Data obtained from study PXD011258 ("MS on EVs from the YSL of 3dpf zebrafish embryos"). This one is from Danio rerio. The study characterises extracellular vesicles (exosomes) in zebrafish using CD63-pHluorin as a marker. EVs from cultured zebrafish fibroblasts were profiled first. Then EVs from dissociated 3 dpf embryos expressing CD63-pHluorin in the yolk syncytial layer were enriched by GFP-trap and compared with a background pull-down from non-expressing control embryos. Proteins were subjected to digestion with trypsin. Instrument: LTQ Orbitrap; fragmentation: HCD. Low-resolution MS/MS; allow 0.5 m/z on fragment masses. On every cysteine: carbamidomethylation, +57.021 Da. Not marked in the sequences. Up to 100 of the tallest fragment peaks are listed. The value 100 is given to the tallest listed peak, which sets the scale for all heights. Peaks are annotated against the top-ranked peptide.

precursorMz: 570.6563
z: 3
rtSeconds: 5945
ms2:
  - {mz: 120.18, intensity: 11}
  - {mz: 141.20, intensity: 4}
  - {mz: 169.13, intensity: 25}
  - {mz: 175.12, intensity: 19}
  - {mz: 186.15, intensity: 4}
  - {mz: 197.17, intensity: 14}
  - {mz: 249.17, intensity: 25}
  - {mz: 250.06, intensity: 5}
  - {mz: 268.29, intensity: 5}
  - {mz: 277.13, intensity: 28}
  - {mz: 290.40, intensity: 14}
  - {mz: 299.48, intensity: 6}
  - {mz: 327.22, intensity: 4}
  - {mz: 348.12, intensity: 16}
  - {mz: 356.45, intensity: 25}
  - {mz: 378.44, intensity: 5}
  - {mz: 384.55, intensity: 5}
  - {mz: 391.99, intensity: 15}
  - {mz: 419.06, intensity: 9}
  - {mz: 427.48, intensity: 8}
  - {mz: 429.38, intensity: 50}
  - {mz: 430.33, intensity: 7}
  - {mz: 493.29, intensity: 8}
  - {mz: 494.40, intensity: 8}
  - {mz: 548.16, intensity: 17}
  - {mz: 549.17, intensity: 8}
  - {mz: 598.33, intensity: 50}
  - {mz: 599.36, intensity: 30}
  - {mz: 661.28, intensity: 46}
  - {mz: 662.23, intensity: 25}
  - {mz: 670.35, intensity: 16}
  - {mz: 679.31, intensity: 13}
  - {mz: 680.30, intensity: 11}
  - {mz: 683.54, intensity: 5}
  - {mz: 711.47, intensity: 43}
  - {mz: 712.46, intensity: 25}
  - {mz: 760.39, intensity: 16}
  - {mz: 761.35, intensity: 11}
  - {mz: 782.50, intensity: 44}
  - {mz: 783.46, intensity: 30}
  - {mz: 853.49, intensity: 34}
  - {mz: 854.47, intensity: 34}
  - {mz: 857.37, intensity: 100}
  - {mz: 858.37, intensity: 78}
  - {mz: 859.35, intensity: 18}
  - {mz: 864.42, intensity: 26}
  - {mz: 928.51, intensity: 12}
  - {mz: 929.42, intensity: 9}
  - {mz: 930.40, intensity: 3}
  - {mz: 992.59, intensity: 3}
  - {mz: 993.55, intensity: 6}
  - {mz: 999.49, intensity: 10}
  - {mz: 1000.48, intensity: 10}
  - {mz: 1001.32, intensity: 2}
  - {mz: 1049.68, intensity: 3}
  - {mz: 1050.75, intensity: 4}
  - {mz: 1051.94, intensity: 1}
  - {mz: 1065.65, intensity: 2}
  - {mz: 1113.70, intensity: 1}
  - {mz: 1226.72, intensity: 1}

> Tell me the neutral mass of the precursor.
By the relation M = (m/z − 1.00728) × 3, M is 1708.947 Da.

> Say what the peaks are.
* 175.12 = y1
* 419.06 = y3
* 548.16 = y4
* 661.28 = y5
* 760.39 = y6
* 857.37 = y7
* 429.38 = y7++
* 928.51 = y8
* 999.49 = y9
* 327.22 = b3
* 598.33 = b6
* 711.47 = b7
* 356.45 = b7++
* 782.50 = b8
* 391.99 = b8++
* 853.49 = b9
* 427.48 = b9++
* 1049.68 = b11
* 197.17 = b2-NH3
* 186.15 = a2
* 549.17 = y4 M+1
* 662.23 = y5 M+1
* 712.46 = b7 M+1
* 929.42 = y8 M+1

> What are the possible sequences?
RGLISALAAPVLEEDR
Estimated confidence: 0.99